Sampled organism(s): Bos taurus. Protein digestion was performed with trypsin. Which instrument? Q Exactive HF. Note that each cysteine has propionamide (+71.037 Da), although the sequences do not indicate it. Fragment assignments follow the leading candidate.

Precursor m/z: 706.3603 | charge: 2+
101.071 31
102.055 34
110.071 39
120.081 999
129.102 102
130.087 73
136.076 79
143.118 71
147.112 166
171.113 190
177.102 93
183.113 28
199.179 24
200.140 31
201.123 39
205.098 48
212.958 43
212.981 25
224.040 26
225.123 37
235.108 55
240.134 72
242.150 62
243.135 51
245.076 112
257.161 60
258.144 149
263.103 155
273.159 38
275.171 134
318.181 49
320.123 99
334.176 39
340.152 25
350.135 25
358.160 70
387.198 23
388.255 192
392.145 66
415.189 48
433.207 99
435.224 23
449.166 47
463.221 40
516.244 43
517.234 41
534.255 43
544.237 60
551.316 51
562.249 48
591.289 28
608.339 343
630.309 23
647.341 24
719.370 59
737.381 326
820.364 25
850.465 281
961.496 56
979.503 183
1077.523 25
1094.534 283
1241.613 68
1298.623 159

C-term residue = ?
Lysine, i.e. K.

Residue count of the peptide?
The peptide has 12 residues.

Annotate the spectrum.
y1 at 147.112 | y2 at 275.171 | y3 at 388.255 | y4 at 551.316 | y5 at 608.339 | y6 at 737.381 | y7 at 850.465 | y8 at 979.503 | y9 at 1094.534 | y10 at 1241.613 | y11 at 1298.623 | b2 at 171.113 | b3 at 318.181 | b4 at 433.207 | b5 at 562.249 | y1-18 at 129.102 | y1-17 at 130.087 | y2-18 at 257.161 | y2-17 at 258.144 | y6-18 at 719.370 | y8-18 at 961.496 | b5-18 at 544.237 | a2 at 143.118 | a5 at 534.255 | int(GF-28) at 177.102 | int(GF) at 205.098 | int(EL-18) at 225.123 | int(FD-28) at 235.108 | int(LQ) at 242.150 | int(EL) at 243.135 | int(DE) at 245.076 | int(FD) at 263.103 | int(GFD) at 320.123 | int(GYL) at 334.176 | int(DEL-18) at 340.152 | int(EGY) at 350.135 | int(DEL) at 358.160 | int(FDE) at 392.145 | int(GFDE) at 449.166 | int(LEGY) at 463.221 | immonium Q at 101.071 | immonium E at 102.055 | immonium F at 120.081 | immonium Y at 136.076

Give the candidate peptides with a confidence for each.
  LGFDELEGYLQK 99%

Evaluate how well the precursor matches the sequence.
Error in ppm: +2.1 (calculated m/z 706.3588).

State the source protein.
Galactose mutarotase (GALM, Q5EA79), residues 57 to 68.

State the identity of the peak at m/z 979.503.
m/z 979.503 is due to y8, that is, the last 8 residues (ELEGYLQK), charge 1+.

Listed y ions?
y1, y2, y3, y4, y5, y6, y7, y8, y9, y10 and y11.